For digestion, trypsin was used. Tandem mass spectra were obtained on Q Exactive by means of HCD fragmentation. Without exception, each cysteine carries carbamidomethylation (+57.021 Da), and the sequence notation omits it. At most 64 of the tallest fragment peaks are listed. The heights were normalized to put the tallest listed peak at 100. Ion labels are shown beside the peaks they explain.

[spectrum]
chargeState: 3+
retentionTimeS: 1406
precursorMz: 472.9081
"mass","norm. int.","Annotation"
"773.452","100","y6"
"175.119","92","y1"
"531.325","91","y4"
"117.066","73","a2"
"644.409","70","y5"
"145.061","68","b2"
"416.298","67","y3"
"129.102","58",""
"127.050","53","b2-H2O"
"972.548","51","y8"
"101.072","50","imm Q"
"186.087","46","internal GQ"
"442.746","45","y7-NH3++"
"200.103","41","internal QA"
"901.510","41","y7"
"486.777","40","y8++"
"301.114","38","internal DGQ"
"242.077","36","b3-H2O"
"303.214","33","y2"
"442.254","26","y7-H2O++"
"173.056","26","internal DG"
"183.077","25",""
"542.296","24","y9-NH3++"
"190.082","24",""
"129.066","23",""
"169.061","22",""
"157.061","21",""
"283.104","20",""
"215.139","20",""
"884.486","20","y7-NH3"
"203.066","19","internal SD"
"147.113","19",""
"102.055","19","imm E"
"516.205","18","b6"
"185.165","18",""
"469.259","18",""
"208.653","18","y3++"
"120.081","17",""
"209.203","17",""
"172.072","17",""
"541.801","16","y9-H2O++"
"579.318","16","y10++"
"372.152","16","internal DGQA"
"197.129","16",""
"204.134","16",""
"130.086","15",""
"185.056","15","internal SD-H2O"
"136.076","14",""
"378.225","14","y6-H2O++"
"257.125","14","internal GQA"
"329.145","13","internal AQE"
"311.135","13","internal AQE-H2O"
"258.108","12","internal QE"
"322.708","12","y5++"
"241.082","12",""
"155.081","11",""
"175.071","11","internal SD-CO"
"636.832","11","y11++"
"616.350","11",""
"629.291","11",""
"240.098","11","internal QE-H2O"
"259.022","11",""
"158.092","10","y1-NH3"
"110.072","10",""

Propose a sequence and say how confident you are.
GSDGQAQEIDIKR
Assignment confidence: high, 99%

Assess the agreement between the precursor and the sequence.
The calculated m/z comes out at 472.9074, for an error of +1.4 ppm.

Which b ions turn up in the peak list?
b2 and b6.